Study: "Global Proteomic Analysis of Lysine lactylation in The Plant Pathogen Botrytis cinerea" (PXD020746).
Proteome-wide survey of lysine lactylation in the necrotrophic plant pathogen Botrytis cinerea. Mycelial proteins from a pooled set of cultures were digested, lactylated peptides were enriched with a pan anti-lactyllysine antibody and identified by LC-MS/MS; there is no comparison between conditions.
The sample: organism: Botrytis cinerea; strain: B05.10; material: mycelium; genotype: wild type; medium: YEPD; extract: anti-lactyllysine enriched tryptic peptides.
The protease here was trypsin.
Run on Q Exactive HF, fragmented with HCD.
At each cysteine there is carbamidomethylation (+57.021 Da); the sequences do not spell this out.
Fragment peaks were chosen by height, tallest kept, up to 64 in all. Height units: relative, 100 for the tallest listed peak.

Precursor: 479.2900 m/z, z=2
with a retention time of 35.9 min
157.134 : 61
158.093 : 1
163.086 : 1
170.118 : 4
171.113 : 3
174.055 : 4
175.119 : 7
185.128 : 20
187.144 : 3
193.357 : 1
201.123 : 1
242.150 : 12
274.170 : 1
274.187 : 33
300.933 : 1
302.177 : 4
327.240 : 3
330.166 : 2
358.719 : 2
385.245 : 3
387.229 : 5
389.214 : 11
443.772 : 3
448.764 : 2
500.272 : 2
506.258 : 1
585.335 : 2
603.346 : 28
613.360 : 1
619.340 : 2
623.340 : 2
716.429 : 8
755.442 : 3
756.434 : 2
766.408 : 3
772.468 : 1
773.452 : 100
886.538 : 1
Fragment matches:
175.119 → y1 +R
274.187 → y2 +V
389.214 → y3 +D
603.346 → y4 +K[hydroxyisobutyryl]
302.177 → y4++
716.429 → y5 +L
358.719 → y5++
773.452 → y6 +G
387.229 → y6++
886.538 → y7 +L
443.772 → y7++
185.128 → b2 +AL
242.150 → b3 +G
158.093 → y1-NH3
585.335 → y4-H2O
755.442 → y6-H2O
157.134 → a2
171.113 → int(LG)
330.166 → int(K[hydroxyisobutyryl]D)
385.245 → int(GLK[hydroxyisobutyryl])
500.272 → int(GLK[hydroxyisobutyryl]D)
Sequences that fit:
- ALGLK[hydroxyisobutyryl]DVR	good, 90%
Modified residues: hydroxyisobutyrylation on K5
Molecular formula: C42H76N12O13
Monoisotopic mass: 956.5655 Da
Precursor mass error: -0.0 ppm
Cleavages seen: 7 of 7
Observed mass: 956.565 Da
Residues the ladder does not order: none